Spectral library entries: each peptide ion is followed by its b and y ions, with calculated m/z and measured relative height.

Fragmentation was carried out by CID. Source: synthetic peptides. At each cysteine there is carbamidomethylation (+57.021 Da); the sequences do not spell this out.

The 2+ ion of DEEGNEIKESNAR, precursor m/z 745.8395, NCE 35
245.077 | 4 "b2"; 246.156 | 4 "y2"
352.688 | 1 "y6(2+)"; 360.199 | 6 "y3"
374.119 | 3 "b3"; 409.230 | 2 "y7(2+)"
431.141 | 3 "b4"; 447.231 | 42 "y4"
458.206 | 1 "b8(2+)"; 473.751 | 1 "y8(2+)"
530.773 | 11 "y9(2+)"; 545.184 | 3 "b5"
559.283 | 42 "y10(2+)"; 566.244 | 1 "b10(2+)"
576.274 | 66 "y5"; 623.265 | 1 "b11(2+)"
623.805 | 73 "y11(2+)"; 658.784 | 1 "b12(2+)"
674.226 | 26 "b6"; 688.326 | 100 "y12(2+)"
704.369 | 79 "y6"; 787.310 | 8 "b7"
817.453 | 59 "y7"; 915.405 | 1 "b8"
946.495 | 20 "y8"; 1044.448 | 16 "b9"
1060.538 | 6 "y9"; 1117.560 | 14 "y10"
1131.480 | 2 "b10"; 1245.523 | 2 "b11"
1246.602 | 5 "y11"; 1316.560 | 3 "b12"

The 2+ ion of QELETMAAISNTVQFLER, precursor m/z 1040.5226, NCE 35
304.162 | 1 "y2"; 371.193 | 1 "b3"
417.246 | 6 "y3"; 500.235 | 2 "b4"
547.285 | 1 "y9(2+)"; 564.314 | 20 "y4"
601.283 | 2 "b5"; 639.346 | 1 "y11(2+)"
692.373 | 23 "y5"; 732.323 | 3 "b6"
740.385 | 1 "y13(2+)"; 791.441 | 10 "y6"
803.360 | 6 "b7"; 855.430 | 1 "y15(2+)"
874.398 | 14 "b8"; 892.489 | 10 "y7"
911.972 | 1 "y16(2+)"; 976.493 | 1 "y17(2+)"
987.482 | 23 "b9"; 1006.532 | 28 "y8"
1074.514 | 5 "b10"; 1093.564 | 100 "y9"
1188.557 | 4 "b11"; 1206.648 | 39 "y10"
1277.685 | 31 "y11"; 1289.604 | 4 "b12"
1348.722 | 22 "y12"; 1388.673 | 3 "b13"
1479.762 | 7 "y13"; 1516.731 | 6 "b14"
1580.810 | 6 "y14"; 1663.800 | 3 "b15"
1709.853 | 3 "y15"; 1776.884 | 2 "b16"
1822.937 | 1 "y16"; 1905.926 | 2 "b17"

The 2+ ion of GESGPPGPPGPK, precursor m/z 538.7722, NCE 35
187.071 | 10 "b2"; 244.166 | 2 "y2"
274.103 | 6 "b3"; 276.661 | 1 "y6(2+)"
301.187 | 4 "y3"; 325.187 | 1 "y7(2+)"
331.125 | 9 "b4"; 373.713 | 100 "y8(2+)"
398.240 | 5 "y4"; 402.224 | 13 "y9(2+)"
428.178 | 4 "b5"; 445.740 | 89 "y10(2+)"
495.293 | 13 "y5"; 510.261 | 2 "y11(2+)"
525.230 | 6 "b6"; 552.314 | 14 "y6"
582.252 | 6 "b7"; 649.367 | 29 "y7"
679.305 | 2 "b8"; 746.420 | 54 "y8"
776.357 | 2 "b9"; 803.441 | 24 "y9"
833.379 | 3 "b10"; 890.473 | 22 "y10"
930.432 | 1 "b11"

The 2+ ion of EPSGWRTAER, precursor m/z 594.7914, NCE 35
175.119 | 2 "y1"; 227.103 | 1 "b2"
304.162 | 1 "y2"; 314.135 | 1 "b3"
316.677 | 1 "y5(2+)"; 357.172 | 1 "b6(2+)"
371.156 | 1 "b4"; 375.199 | 1 "y3"
409.717 | 1 "y6(2+)"; 438.228 | 1 "y7(2+)"
443.214 | 1 "b8(2+)"; 476.246 | 3 "y4"
481.744 | 3 "y8(2+)"; 507.736 | 1 "b9(2+)"
530.270 | 100 "y9(2+)"; 632.347 | 1 "y5"
713.337 | 1 "b6"; 814.384 | 1 "b7"
818.427 | 1 "y6"; 875.448 | 1 "y7"
885.421 | 2 "b8"; 962.480 | 1 "y8"
1014.464 | 5 "b9"

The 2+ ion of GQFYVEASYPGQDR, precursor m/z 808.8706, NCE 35
290.146 | 1 "y2"; 333.156 | 3 "b3"
418.204 | 1 "y3"; 447.209 | 1 "y8(2+)"
475.226 | 3 "y4"; 496.219 | 3 "b4"
561.265 | 1 "y10(2+)"; 572.279 | 100 "y5"
595.287 | 8 "b5"; 642.796 | 1 "y11(2+)"
716.331 | 6 "y12(2+)"; 724.330 | 9 "b6"
735.342 | 36 "y6"; 780.360 | 1 "y13(2+)"
795.367 | 13 "b7"; 822.374 | 31 "y7"
882.399 | 18 "b8"; 893.411 | 22 "y8"
1022.454 | 29 "y9"; 1045.463 | 26 "b9"
1121.522 | 12 "y10"; 1142.515 | 1 "b10"
1199.537 | 1 "b11"; 1284.585 | 5 "y11"
1327.595 | 2 "b12"; 1431.654 | 2 "y12"
1442.622 | 1 "b13"